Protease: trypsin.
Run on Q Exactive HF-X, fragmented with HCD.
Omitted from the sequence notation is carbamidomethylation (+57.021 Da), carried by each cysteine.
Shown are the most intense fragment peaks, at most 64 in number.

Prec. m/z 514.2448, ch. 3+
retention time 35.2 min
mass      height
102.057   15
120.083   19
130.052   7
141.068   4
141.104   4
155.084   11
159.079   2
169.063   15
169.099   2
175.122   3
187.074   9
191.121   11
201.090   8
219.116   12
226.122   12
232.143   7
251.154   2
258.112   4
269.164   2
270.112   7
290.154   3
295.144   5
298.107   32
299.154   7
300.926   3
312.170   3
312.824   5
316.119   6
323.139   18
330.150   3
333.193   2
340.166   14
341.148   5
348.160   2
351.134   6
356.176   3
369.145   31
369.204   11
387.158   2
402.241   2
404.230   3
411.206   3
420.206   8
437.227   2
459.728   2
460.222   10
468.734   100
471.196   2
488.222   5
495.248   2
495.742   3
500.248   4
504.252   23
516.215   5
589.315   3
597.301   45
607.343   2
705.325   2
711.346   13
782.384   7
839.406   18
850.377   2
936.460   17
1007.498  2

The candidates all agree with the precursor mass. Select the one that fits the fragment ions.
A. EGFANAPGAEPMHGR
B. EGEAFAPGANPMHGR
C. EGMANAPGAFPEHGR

EGEAFAPGANPMHGR, labeled B. Tally of matched b and y ions: 7 for A, 18 for B and 4 for C.

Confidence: 99%
Interpreted peaks: 468.73 = y9++; 597.30 = y5; 298.11 = b3-H2O; 369.15 = b4-H2O; 504.25 = y10++; 120.08 = imm. F; 839.41 = y8; 936.46 = y9; 102.06 = a1; 169.06 = b2-H2O; 340.17 = internal PGAN; 711.35 = y6; 219.12 = internal AF; 226.12 = internal APG; 191.12 = internal AF-CO; 155.08 = internal PG; 369.20 = y3; 460.22 = y9-NH3++; 187.07 = b2; 201.09 = internal EA; 420.21 = y8++; 232.14 = y2; 782.38 = y7; 299.15 = y5++; 316.12 = b3; 516.22 = b5-H2O; 500.25 = y4; 141.10 = internal AP-CO; 258.11 = internal GEA; 175.12 = y1; 495.74 = y10-NH3++; 356.18 = y6++; 330.15 = internal EAF-H2O; 290.15 = internal AFA; 159.08 = a2; 1007.50 = y10; 169.10 = internal AP; 348.16 = internal EAF; 387.16 = b4
Another precursor seems to contribute: HLWVAAGSENAAGTR, charge 3, m/z 513.94; its peaks: 251.15 = b2; 333.19 = y3; 404.23 = y4; 589.32 = y6; 607.34 = b5